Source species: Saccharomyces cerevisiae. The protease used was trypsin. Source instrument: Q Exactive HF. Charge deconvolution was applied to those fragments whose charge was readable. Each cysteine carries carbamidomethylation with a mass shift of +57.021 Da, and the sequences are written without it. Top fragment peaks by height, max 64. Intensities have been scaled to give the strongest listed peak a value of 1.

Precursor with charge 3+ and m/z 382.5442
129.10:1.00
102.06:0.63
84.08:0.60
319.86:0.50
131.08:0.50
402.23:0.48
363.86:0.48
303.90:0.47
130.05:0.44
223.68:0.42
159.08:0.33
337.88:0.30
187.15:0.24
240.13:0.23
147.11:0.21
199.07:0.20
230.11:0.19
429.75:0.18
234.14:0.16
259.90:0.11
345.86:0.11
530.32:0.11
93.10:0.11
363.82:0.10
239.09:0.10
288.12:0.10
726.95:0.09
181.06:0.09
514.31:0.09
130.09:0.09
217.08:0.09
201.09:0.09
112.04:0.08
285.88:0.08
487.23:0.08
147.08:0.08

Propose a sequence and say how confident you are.
(+42.01)-SSAAEKKPASK (firm)

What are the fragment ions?
y1-H2O+ 129.10 | a1+ 102.06 | imm. K-NH3 84.08 | y4+ 402.23 | b1+ 130.05 | y1+ 147.11 | b2-H2O+ 199.07 | int(SAA) 230.11 | y8++ 429.75 | y2+ 234.14 | b3+ 288.12 | y1-NH3+ 130.09 | b2+ 217.08

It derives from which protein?
Histone H2B.2 (HTB2, P02294), residues 2 to 12.